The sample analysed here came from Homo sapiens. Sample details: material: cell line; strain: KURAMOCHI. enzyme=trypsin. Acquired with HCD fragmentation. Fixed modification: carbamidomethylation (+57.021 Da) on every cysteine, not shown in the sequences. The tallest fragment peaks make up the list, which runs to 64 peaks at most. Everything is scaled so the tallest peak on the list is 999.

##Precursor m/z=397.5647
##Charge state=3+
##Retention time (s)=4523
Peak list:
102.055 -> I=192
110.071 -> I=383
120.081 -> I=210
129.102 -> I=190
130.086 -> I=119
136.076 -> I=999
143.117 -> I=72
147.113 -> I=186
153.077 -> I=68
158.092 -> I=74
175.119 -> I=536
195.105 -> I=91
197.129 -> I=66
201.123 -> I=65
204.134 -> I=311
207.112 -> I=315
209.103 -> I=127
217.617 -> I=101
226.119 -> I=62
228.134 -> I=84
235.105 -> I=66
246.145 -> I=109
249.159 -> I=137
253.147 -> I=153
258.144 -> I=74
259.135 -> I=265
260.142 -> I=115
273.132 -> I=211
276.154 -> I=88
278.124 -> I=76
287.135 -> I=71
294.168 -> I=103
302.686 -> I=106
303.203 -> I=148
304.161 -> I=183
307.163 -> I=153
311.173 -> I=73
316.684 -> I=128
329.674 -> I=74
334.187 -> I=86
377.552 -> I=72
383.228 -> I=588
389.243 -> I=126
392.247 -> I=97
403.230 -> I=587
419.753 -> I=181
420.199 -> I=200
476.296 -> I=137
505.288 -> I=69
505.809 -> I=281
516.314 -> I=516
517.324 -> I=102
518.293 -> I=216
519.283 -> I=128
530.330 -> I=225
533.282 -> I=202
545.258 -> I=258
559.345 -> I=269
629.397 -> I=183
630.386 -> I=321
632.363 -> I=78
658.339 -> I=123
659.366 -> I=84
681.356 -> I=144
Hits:
#1 [Carbamyl]-HRPQLLVER | 99%
Modifications: carbamylation on the N-terminus | Theoretical neutral mass: 1189.6680 Da | Matched intensity: 33% | Bond coverage: 7 of 8 | Precursor neutral mass: 1189.672 Da | Residues whose order the peaks leave open: R2-P3
Assigned peaks: imm E = 102.055, imm H = 110.071, a1 = 153.077, y1-NH3 = 158.092, y1 = 175.119, b3-NH3 2+ = 209.103, b3 2+ = 217.617, b4-NH3 2+ = 273.132, y2-NH3 = 287.135, y2 = 304.161, b5-NH3 2+ = 329.674, y3 = 403.230, y8 2+ = 505.809, y4 = 516.314, b4-NH3 = 545.258, y5 = 629.397, b5-NH3 = 658.339